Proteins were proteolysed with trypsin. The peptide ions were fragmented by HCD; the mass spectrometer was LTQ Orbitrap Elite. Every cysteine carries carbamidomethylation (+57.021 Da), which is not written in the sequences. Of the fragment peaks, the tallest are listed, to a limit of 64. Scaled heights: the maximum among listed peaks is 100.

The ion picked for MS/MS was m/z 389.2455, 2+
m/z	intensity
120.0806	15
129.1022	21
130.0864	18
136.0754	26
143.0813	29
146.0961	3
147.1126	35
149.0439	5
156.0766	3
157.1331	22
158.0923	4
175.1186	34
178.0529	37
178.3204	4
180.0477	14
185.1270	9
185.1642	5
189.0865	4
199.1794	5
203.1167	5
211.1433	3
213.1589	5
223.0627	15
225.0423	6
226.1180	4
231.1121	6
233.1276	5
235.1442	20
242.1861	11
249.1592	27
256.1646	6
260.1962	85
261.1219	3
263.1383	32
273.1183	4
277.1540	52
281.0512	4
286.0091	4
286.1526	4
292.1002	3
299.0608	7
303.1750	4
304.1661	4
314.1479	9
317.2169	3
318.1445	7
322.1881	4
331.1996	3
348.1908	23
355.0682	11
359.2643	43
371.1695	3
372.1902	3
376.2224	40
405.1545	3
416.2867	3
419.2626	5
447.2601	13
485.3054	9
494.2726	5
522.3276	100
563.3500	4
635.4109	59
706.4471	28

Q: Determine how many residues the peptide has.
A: The peptide is 7 residues long.

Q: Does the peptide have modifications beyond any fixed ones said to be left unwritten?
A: No modification to report.

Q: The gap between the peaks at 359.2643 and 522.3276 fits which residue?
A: The gap is 163.0633, which matches tyrosine (Y), residue mass 163.0633.

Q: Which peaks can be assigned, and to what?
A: 129.1022: y1-H2O, 130.0864: y1-NH3, 136.0754: imm Y, 143.0813: b2, 147.1126: y1, 157.1331: internal AI-CO, 185.1270: internal AI, 185.1642: internal VL-CO, 213.1589: internal VL, 235.1442: internal YV-CO, 242.1861: y2-H2O, 249.1592: internal IY-CO, 256.1646: b3, 260.1962: y2, 263.1383: internal YV, 277.1540: internal IY, 348.1908: internal AIY, 359.2643: y3, 376.2224: internal IYV, 447.2601: internal AIYV, 522.3276: y4, 635.4109: y5, 706.4471: y6

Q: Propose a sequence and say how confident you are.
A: AAIYVLK
Probability correct: 99%
Other possibilities: n/a

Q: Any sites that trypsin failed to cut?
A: Missed sites: 0.

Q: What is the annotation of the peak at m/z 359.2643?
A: m/z 359.2643 is y3: the last 3 residues (VLK), charge 1+.